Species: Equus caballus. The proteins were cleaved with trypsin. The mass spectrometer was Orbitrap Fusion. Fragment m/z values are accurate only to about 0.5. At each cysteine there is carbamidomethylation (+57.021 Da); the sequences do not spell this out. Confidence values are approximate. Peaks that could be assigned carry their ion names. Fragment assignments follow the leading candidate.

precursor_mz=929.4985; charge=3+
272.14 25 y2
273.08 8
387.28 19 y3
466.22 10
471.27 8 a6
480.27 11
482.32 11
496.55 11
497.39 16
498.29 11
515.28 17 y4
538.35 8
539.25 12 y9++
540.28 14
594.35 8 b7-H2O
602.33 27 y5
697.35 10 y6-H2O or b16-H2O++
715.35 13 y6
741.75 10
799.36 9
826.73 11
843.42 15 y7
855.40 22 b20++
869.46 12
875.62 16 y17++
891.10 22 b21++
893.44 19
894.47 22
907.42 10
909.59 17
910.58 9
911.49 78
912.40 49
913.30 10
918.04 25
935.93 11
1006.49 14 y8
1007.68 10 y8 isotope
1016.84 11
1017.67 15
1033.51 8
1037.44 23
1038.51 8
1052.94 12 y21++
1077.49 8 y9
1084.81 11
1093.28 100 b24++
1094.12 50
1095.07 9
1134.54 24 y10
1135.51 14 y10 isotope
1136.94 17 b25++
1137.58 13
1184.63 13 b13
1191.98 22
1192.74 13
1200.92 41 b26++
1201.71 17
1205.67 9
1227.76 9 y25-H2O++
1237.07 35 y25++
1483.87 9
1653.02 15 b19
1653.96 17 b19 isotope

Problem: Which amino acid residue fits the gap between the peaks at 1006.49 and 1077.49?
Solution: The difference is 71.00, which corresponds to alanine (A), residue mass 71.04.

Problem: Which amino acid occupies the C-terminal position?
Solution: The residue is arginine (R).

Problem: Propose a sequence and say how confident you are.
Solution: AGSVPSLAAGLLFGGLAGLGAYQLSQDPR
Match probability: 99%
Other possibilities: none